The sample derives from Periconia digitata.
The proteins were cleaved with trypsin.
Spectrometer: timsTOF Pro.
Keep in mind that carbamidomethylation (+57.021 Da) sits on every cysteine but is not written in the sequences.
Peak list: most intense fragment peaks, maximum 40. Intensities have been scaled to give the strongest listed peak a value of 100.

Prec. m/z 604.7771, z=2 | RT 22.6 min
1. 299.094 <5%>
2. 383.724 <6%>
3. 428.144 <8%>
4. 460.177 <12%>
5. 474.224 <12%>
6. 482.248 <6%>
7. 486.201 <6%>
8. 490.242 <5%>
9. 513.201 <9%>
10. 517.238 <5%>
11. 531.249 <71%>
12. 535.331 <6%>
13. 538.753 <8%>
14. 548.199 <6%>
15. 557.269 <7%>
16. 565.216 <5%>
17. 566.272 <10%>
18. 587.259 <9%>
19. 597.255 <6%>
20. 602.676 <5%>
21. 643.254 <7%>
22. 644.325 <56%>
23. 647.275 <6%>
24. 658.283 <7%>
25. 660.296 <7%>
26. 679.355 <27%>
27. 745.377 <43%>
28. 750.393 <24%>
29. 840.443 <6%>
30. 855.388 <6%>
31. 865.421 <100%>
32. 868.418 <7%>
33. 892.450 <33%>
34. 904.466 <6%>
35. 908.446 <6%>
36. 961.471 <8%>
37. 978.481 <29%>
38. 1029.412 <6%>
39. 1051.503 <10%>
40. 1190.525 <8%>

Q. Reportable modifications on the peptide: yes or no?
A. The answer is no.

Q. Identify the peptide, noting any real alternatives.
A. DNSFTLGPSDR
Certainty: 99%

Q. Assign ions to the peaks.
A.
474.22,y4
531.25,y5
644.33,y6
745.38,y7
892.45,y8
490.24,y9 2+
565.22,b5
961.47,y9-H2O
538.75,y10-NH3 2+
299.09,b3-H2O
548.20,b5-NH3
660.30,b6-H2O